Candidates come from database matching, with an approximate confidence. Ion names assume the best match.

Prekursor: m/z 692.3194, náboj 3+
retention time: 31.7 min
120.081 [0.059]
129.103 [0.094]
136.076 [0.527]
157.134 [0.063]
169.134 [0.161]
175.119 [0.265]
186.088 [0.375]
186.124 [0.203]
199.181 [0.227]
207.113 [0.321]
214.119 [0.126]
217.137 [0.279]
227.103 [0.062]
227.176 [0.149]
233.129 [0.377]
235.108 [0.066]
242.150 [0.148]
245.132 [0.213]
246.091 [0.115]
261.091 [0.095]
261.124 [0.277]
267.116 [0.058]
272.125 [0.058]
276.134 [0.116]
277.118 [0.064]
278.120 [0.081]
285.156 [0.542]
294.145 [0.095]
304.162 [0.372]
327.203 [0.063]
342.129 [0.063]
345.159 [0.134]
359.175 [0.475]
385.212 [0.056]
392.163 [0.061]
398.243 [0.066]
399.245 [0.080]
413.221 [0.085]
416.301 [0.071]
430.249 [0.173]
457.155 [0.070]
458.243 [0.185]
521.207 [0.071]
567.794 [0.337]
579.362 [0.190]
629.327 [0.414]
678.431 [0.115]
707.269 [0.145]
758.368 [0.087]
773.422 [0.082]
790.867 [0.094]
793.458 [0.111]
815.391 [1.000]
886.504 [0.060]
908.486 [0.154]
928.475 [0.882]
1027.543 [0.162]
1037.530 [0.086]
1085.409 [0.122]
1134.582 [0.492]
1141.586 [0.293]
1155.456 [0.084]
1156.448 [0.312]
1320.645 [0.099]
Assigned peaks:
175.119  y1 +R
416.301  y3 +LK
579.362  y4 +Y
678.431  y5 +V
793.458  y6 +D
908.486  y7 +D
1037.530  y8 +E
1134.582  y9 +P
567.794  y9 2+
1320.645  y11 +GE
790.867  y13 2+ +ME
235.108  b2 +AY
207.113  a2
342.129  int PED
392.163  int PYM
457.155  int PEDD
521.207  int PYME
707.269  int PYMEGE
136.076  immonium Y
What it could be: {"AYPYMEGEPEDDVYLKR": "99%"}
Modifications: none | Molecular formula: C93H135N21O31S | Monoisotopic mass: 2073.9354 Da | Intensity explained: 27% | Bond coverage: 11 of 16 | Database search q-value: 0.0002 | From protein: Large ribosomal subunit protein uL1m (MRPL1, Q9BYD6) | Residues: 74-90 | Taxon: Homo sapiens | Residues whose order the peaks leave open: A1-Y2, P3-Y4, M5-E6, G7-E8, L15-K16

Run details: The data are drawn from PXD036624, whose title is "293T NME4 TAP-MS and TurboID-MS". Organism of origin: Homo sapiens. The sample: strain: HEK293T; material: cells; treatment: bait: NME4. For digestion, trypsin was used. The measurements used Q Exactive HF as the mass spectrometer and HCD for fragmentation.